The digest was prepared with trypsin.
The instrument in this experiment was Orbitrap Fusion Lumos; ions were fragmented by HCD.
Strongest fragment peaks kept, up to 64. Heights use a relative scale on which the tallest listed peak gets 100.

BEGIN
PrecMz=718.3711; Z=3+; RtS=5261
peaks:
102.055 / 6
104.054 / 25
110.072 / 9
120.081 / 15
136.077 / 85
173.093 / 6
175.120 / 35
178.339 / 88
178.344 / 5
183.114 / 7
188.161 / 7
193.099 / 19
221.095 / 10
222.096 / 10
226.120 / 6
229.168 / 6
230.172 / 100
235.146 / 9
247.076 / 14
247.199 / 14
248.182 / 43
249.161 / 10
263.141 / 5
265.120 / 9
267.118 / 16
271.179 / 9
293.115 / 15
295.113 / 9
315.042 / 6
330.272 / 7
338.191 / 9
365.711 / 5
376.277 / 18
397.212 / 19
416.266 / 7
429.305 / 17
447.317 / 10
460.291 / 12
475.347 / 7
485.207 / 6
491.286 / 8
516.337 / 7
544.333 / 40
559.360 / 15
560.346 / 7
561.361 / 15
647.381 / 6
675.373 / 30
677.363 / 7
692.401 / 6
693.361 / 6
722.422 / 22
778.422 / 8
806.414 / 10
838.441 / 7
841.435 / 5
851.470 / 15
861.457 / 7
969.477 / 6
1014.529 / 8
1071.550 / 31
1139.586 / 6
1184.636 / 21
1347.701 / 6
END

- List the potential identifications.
  MDAK[TMT6plex]MYLGYEYVTAIR
How sure: near certain

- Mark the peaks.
  175.120 -> y1 +R, 460.291 -> y4 +TAI, 559.360 -> y5 +V, 722.422 -> y6 +Y, 851.470 -> y7 +E, 1014.529 -> y8 +Y, 1071.550 -> y9 +G, 1184.636 -> y10 +L, 1347.701 -> y11 +Y, 247.076 -> b2 +MD, 675.373 -> b4 +AK[TMT6plex], 338.191 -> b4++, 806.414 -> b5 +M, 969.477 -> b6 +Y, 1139.586 -> b8 +LG, 271.179 -> y2-NH3, 647.381 -> a4, 778.422 -> a5, 544.333 -> int(DAK[TMT6plex]), 560.346 -> int(AK[TMT6plex]M), 102.055 -> Imm-E, 104.054 -> Imm-M, 136.077 -> Imm-Y, 230.172 -> whole tag

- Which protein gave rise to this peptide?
  Serotransferrin (TF, P02787, Homo sapiens), residues 328 to 343.

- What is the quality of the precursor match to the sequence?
  Against the calculated m/z of 718.3706, the error is +0.7 ppm.

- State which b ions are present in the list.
  b2, b4, b5, b6 and b8.